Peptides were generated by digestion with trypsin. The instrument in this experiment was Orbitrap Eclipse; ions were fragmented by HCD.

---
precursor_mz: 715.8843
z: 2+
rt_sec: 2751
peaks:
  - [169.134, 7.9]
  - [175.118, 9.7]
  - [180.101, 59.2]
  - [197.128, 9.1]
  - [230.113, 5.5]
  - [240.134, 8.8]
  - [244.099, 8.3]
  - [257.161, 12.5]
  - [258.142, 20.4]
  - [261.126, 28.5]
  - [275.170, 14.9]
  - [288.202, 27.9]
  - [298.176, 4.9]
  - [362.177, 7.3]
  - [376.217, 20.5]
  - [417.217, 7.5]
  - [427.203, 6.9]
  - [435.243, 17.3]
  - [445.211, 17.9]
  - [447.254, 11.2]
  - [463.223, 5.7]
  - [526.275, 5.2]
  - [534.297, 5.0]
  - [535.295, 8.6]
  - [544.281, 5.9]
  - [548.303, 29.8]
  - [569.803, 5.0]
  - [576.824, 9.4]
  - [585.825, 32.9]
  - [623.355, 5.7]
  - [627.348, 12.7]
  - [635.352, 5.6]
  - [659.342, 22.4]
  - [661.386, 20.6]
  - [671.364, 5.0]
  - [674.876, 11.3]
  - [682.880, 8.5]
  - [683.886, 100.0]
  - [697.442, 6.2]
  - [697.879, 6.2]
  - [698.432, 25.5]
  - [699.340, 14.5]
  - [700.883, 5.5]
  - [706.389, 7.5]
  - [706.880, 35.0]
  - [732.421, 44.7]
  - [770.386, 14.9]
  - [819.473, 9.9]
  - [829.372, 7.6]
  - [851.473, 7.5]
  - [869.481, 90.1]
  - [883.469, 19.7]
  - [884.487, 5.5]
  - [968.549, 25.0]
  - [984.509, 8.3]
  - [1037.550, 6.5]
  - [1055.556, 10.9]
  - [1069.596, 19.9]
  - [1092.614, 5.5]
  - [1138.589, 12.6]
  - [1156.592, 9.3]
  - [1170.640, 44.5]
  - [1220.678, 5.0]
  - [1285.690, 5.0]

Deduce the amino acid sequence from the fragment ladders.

The precursor has m/z 715.8843 and charge 2+, which gives a neutral mass of 1429.754 Da.

y ions: C-terminus first, starting mass water plus a proton (19.018):
y2 275.170: +256.152 = a gap, perhaps K + Q
y3 376.217: +101.047 = T
y4 447.254: +71.037 = A
y5 548.303: +101.049 = T
y6 661.386: +113.083 = L/I
y7 732.421: +71.035 = A
y8 869.481: +137.060 = H
y9 968.549: +99.068 = V
y10 1069.596: +101.047 = T
y11 1170.640: +101.044 = T
Going from the last y ion to the whole peptide (MH+): 260.12 = a gap, perhaps L/I + M(+15.99), or P + Y

b ions, from the N-terminus, starting at a proton (1.007):
b2 261.126: +260.119 = a gap, perhaps L/I + M(+15.99), or P + Y
b3 362.177: +101.051 = T
b4 463.223: +101.046 = T
b6 699.340: +236.117 = a gap, perhaps H + V
b7 770.386: +71.046 = A
b8 883.469: +113.083 = L/I
b9 984.509: +101.040 = T
b10 1055.556: +71.047 = A
b11 1156.592: +101.036 = T
Spacing between the final b ion and MH+ minus water: 256.16 = a gap, perhaps K + Q

The steps fix [260.119 Da]TTVHALTAT[256.152 Da], where a mass stands for residues that they leave open. L = Leu or Ile.

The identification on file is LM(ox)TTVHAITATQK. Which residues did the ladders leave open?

The gap of 260.119 is LM(ox), calculated 260.119.
The gap of 256.152 is QK, calculated 256.154.
The whole peptide comes to 1429.760 Da, against 1429.754 measured.

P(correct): 99%
Fragment annotation: 197.128 b2-CH4SO, 230.113 int(TQ), 257.161 y2-H2O, 258.142 y2-NH3, 261.126 b2, 275.170 y2, 298.176 b3-CH4SO, 362.177 b3, 376.217 y3, 435.243 y8++, 445.211 b4-H2O, 447.254 y4, 463.223 b4, 535.295 y10++, 544.281 b5-H2O, 548.303 y5, 569.803 b11-H2O++, 576.824 y11-H2O++, 585.825 y11++, 627.348 y12-CH4SO++, 635.352 b6-CH4SO, 659.342 y12++, 661.386 y6, 683.886 prec-CH4SO++, 699.340 b6, 706.389 b7-CH4SO, 706.880 prec-H2O++, 732.421 y7, 770.386 b7, 819.473 b8-CH4SO, 851.473 y8-H2O, 869.481 y8, 883.469 b8, 968.549 y9, 984.509 b9, 1037.550 b10-H2O, 1055.556 b10, 1069.596 y10, 1138.589 b11-H2O, 1156.592 b11, 1170.640 y11